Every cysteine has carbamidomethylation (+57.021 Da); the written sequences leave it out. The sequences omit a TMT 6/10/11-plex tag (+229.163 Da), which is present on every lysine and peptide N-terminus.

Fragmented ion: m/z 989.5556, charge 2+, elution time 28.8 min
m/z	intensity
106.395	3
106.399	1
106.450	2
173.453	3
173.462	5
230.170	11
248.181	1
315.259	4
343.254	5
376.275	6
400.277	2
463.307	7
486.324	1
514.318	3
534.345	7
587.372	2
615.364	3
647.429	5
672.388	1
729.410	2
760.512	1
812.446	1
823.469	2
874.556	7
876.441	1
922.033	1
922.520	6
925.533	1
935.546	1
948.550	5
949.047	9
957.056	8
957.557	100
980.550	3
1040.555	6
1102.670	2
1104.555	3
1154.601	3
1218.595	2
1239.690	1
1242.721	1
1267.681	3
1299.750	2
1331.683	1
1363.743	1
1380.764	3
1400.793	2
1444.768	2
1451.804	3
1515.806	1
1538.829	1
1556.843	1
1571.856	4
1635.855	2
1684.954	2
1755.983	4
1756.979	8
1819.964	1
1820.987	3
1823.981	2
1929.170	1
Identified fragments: 376.275: y1, 463.307: y2, 534.345: y3, 647.429: y4, 760.512: y5, 874.556: y6, 1102.670: y8, 1363.743: y11, 1635.855: y14, 343.254: b1, 400.277: b2, 514.318: b3, 615.364: b4, 672.388: b5, 729.410: b6, 876.441: b7, 1104.555: b9, 1218.595: b10, 1331.683: b11, 1444.768: b12, 1515.806: b13, 1242.721: y10-CH4SO, 1299.750: y11-CH4SO, 1400.793: y12-CH4SO, 1571.856: y14-CH4SO, 812.446: b7-CH4SO, 925.533: b8-CH4SO, 1040.555: b9-CH4SO, 1154.601: b10-CH4SO, 1267.681: b11-CH4SO, 1380.764: b12-CH4SO, 1451.804: b13-CH4SO, 1538.829: b14-CH4SO, 315.259: a1, 486.324: a3, 587.372: a4, 957.557: prec-CH4SO 2+, 980.550: prec-H2O 2+, 230.170: intact tag
Best match: IGNTGGM(ox)LDNILASK
Confidence: secure, 99%
Could also be: nothing close
Modifications: oxidation on M7
Precursor error: -0.2 ppm
Bond coverage: 13 of 14
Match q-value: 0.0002
Protein: ATP-citrate synthase (ACLY, P53396)
Organism: Homo sapiens
Measured neutral mass: 1977.097 Da

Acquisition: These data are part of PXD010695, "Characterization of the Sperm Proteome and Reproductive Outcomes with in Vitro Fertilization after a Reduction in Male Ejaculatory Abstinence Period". The analysed material came from Homo sapiens. Experimental condition: material: sperm from semen; clinical group: normal. Protease: trypsin. The peptide ions were fragmented by HCD; the mass spectrometer was Orbitrap Fusion.